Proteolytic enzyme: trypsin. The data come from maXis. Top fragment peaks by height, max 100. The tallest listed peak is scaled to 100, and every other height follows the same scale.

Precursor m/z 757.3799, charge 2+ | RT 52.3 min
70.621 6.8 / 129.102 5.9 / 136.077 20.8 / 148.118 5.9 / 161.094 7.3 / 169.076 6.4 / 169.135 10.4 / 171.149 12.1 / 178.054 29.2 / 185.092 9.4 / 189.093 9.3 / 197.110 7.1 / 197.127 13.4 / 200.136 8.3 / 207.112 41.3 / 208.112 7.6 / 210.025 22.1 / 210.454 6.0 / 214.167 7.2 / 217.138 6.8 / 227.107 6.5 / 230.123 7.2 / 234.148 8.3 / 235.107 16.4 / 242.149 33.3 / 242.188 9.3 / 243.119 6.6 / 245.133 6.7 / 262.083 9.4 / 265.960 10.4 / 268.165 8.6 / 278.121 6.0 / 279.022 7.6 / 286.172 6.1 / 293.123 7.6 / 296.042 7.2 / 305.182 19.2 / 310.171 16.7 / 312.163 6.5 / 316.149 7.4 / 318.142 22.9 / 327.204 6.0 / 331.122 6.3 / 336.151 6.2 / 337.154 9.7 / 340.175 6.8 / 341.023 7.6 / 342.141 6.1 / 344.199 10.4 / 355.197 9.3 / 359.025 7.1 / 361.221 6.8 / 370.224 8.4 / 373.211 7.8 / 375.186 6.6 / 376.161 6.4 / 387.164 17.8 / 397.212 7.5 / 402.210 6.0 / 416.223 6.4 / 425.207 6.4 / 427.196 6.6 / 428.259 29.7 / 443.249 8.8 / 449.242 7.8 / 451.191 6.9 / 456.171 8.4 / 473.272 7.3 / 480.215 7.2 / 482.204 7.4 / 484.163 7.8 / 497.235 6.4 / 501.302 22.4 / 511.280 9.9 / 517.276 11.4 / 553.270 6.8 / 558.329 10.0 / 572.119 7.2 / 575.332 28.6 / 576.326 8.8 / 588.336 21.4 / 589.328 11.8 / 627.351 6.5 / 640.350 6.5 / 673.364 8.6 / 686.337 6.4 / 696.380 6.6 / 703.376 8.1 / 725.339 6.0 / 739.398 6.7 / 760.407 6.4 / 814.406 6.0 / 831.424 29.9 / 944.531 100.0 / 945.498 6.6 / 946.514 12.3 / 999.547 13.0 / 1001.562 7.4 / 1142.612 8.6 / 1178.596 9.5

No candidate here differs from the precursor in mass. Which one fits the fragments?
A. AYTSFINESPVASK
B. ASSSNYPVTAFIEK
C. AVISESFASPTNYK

Candidate A: AYTSFINESPVASK. Matching the b and y ions to the spectrum gives 8 for A, 0 for B and 1 for C.

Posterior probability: 0.99
Assigned peaks: 207.112: a2; 831.424: y8; 318.142: b3-H2O; 501.302: y5; 588.336: y6; 136.077: immonium Y; 305.182: y3; 235.107: b2; 1178.596: y11; 234.148: y2; 336.151: b3; 814.406: y8-NH3; 129.102: y1-H2O